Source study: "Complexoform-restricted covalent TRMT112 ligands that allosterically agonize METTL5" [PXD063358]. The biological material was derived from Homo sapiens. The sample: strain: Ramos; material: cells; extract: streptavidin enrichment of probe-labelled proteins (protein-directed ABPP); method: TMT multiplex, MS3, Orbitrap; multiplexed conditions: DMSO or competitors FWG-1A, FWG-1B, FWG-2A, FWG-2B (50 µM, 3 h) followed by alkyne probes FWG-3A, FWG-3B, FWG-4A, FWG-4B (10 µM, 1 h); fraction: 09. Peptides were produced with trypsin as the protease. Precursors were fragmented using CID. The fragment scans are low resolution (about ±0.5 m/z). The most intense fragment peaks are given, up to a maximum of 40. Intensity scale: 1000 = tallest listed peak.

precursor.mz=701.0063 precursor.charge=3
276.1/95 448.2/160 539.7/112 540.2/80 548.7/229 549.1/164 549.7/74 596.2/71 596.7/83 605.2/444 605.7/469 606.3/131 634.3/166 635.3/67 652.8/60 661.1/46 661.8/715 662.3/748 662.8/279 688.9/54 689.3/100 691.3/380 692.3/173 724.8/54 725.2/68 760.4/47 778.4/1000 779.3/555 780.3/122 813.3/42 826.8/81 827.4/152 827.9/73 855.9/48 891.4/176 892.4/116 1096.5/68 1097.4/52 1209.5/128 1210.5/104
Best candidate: (tmtpro)-GDEASEEGQN(deam)GSSPK(tmtpro)
Conf.: 90%
Chemical formula: C73[13C]14H139N19[15N]4O36
Matched intensity: 19%
Protein match: Alpha-adducin (ADD1, P35611)
Observed mass: 2099.997 Da
Peaks accounted for:
276.1/95[?] 448.2/160[y6++] 539.7/112[?] 540.2/80[?] 548.7/229[?] 549.1/164[?] 549.7/74[?] 596.2/71[?] 596.7/83[?] 605.2/444[y9++] 605.7/469[?] 606.3/131[?] 634.3/166[?] 635.3/67[?] 652.8/60[b10-H2O++] 661.1/46[?] 661.8/715[?] 662.3/748[b10++] 662.8/279[?] 688.9/54[?] 689.3/100[?] 691.3/380[?] 692.3/173[?] 724.8/54[b12-H2O++] 725.2/68[?] 760.4/47[?] 778.4/1000[?] 779.3/555[?] 780.3/122[?] 813.3/42[y13++] 826.8/81[?] 827.4/152[?] 827.9/73[?] 855.9/48[?] 891.4/176[?] 892.4/116[?] 1096.5/68[?] 1097.4/52[?] 1209.5/128[?] 1210.5/104[?]